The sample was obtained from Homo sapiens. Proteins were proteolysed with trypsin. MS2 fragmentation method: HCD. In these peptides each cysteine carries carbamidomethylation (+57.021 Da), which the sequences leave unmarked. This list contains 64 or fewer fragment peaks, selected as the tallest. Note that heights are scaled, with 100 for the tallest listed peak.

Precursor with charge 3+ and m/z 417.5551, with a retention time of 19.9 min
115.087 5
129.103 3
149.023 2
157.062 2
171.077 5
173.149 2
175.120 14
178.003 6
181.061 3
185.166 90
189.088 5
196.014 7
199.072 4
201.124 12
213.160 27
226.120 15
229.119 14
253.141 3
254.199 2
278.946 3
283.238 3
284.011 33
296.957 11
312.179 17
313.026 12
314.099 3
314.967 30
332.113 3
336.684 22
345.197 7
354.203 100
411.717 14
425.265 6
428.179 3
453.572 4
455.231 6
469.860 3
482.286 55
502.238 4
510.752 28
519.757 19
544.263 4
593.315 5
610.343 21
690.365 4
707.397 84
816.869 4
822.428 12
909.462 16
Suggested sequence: LVESDPQGLHR (99%)
PTMs: none; Elemental formula: C53H87N17O18; Theoretical neutral mass: 1249.6415 Da; Mass error: +1.6 ppm; Share of listed intensity explained: 76%; Backbone bonds with an ion: 9 of 10; Residues the ladder does not order: L1-V2
Assignments: 175.12 (y1) | 312.18 (y2) | 425.27 (y3) | 482.29 (y4) | 610.34 (y5) | 707.40 (y6) | 354.20 (y6++) | 822.43 (y7) | 411.72 (y7++) | 909.46 (y8) | 455.23 (y8++) | 519.76 (y9++) | 213.16 (b2) | 544.26 (b5) | 593.32 (y5-NH3) | 690.37 (y6-NH3) | 510.75 (y9-H2O++) | 185.17 (a2) | 201.12 (int VE-CO) | 226.12 (int PQ) | 229.12 (int VE) | 314.10 (int ESD-H2O) | 332.11 (int ESD) | 428.18 (int SDPQ)